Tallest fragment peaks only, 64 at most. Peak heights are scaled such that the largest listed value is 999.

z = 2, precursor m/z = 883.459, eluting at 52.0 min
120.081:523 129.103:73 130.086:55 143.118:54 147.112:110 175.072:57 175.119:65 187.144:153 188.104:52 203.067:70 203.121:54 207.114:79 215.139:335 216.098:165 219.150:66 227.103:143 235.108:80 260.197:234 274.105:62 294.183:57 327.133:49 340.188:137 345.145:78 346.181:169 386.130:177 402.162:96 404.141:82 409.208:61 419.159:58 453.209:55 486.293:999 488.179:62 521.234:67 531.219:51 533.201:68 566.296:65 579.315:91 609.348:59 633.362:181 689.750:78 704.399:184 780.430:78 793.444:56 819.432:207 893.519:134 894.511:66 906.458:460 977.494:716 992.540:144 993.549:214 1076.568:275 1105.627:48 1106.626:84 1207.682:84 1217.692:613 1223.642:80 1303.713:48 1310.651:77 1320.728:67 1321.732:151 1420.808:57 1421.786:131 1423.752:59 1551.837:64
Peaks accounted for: 120.081 [Imm-F]; 175.119 [y1+]; 188.104 [a2+]; 216.098 [b2+]; 327.133 [b3-H2O+]; 345.145 [b3+]; 402.162 [b4+]; 453.209 [y3+]; 531.219 [b5-H2O+]; 566.296 [y4+]; 609.348 [y10++]; 780.430 [y6+]; 893.519 [y7+]; 1217.692 [y10+]; 1421.786 [y12+]
Leading candidate: NTEGFPNILTIIYDR
Chance of being right: 0.99
Not ruled out: none found
Mods: none | Elemental formula: C80H124N20O25 | Explained intensity: 24% | Backbone bonds with an ion: 9 of 14 | Organism: Cellulophaga lytica | Order taken from the database: N1-T2, P6-I8, T10-I11, Y13-D14

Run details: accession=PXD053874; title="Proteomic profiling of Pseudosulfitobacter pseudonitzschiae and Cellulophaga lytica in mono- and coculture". The study's record names Cellulophaga lytica and Pseudosulfitobacter pseudonitzschiae. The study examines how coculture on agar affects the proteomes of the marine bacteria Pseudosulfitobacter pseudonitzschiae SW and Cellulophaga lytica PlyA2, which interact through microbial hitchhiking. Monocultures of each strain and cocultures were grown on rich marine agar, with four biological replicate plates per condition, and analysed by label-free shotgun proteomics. The sample: material: cells from agar colonies; medium: RMAR agar (1.2% agar). For digestion, trypsin was used. MS instrument: Orbitrap Exploris 480 | fragmentation: HCD.